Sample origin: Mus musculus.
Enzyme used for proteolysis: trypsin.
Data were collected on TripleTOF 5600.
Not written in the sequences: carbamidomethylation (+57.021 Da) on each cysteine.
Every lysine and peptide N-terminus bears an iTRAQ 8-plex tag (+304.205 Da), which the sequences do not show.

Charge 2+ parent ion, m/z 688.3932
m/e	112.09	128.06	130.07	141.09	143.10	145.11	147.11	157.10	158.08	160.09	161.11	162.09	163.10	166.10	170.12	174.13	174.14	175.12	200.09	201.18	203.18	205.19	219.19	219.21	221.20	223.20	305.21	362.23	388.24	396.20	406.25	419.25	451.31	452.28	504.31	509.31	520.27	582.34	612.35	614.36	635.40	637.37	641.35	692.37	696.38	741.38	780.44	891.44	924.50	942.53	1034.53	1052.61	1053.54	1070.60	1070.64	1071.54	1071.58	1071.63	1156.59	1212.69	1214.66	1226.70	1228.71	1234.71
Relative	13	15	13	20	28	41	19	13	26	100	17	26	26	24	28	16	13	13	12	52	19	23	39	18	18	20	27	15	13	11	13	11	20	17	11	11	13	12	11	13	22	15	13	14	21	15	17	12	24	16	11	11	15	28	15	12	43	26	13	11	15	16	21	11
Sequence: FGMTPSK (confidence 80%) or anything else (confidence 20%)
Marked peaks:
451.31: y1 +K
635.40: y3 +PS
924.50: y6 +GMT
452.28: b1 +F
509.31: b2 +G
741.38: b4 +MT
612.35: a3